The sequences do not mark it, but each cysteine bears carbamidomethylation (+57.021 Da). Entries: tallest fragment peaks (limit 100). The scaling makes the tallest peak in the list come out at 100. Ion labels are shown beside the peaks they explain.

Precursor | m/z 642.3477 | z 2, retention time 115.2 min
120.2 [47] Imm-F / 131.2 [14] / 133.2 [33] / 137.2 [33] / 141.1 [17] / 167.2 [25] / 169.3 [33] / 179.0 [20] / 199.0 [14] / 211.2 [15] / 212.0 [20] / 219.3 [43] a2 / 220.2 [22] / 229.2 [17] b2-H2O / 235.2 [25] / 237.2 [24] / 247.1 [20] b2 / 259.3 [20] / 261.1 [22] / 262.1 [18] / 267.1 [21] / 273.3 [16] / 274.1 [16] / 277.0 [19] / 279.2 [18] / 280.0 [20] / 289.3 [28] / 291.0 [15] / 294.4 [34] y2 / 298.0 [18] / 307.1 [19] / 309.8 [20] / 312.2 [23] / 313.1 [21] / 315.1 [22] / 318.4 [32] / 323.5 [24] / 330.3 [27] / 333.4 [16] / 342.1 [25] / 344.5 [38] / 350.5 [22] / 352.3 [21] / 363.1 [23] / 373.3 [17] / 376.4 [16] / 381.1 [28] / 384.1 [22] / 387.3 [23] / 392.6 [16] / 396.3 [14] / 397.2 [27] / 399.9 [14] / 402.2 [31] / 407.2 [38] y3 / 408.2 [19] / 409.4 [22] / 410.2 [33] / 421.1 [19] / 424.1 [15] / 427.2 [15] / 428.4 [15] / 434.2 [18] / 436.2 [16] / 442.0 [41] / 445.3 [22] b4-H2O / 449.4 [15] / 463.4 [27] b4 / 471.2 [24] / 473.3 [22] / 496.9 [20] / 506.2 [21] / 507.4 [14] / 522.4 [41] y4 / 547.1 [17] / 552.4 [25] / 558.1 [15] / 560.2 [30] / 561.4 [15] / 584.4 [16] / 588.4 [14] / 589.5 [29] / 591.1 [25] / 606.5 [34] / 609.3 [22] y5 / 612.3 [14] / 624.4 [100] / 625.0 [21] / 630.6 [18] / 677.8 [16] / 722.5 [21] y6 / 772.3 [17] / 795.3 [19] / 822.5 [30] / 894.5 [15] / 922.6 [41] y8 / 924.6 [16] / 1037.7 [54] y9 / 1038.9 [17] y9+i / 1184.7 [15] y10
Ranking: {"VFDTVLSDLFK": "confident, 99%"}
Mods: none | Molecular formula: C61H94N12O18 | Precursor mass error: -0.0 ppm | Bond coverage: 9 of 10 | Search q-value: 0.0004 | Protein: Uncharacterized protein (DR_0581, Q9RWT4) | Neutral mass: 1282.681 Da | Order not shown by the fragments: F10-K11

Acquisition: Digestion was done with trypsin. Peptide fragmentation: HCD. Low-resolution MS/MS; allow 0.5 m/z on fragment masses.